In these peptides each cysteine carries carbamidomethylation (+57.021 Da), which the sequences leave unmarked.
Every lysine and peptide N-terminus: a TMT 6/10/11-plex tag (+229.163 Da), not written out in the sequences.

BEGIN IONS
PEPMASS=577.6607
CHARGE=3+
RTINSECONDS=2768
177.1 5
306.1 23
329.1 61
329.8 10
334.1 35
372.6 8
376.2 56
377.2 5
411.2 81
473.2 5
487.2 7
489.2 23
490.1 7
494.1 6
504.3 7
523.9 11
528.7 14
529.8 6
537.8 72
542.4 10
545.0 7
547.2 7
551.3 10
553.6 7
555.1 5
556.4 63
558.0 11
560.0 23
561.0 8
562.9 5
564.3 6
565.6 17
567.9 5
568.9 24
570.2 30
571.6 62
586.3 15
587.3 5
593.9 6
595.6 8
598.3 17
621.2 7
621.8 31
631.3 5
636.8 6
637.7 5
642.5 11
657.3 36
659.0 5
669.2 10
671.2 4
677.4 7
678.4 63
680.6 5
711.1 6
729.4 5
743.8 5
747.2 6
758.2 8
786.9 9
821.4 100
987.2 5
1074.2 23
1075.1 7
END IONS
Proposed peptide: VTGDGVNDSPALK, 99%
PTMs: only the fixed ones | Theoretical neutral mass: 1729.9616 Da | Precursor mass error: -0.8 ppm | Bond coverage: 8 of 12 | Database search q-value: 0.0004 | Measured neutral mass: 1729.960 Da | Order taken from the database: T2-D4, G5-V6, N7-D8
Peak assignments:
* 376.2 = y1
* 489.2 = y2
* 657.3 = y4
* 372.6 = y5++
* 565.6 = y9++
* 329.1 = b1
* 758.2 = b6
* 987.2 = b8
* 494.1 = b8++
* 537.8 = b9++
* 586.3 = b10++
* 621.8 = b11++
* 678.4 = b12++
* 528.7 = b9-H2O++
* 669.2 = b12-H2O++
* 571.6 = precursor-H2O+++
* 377.2 = y1 isotope
* 490.1 = y2 isotope

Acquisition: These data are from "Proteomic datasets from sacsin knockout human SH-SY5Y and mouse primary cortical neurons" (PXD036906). The sample material stems from Mus musculus. Enzyme used for proteolysis: trypsin. Peptides were fragmented with CID. Fragments were measured at unit resolution, so match them within 0.5 m/z.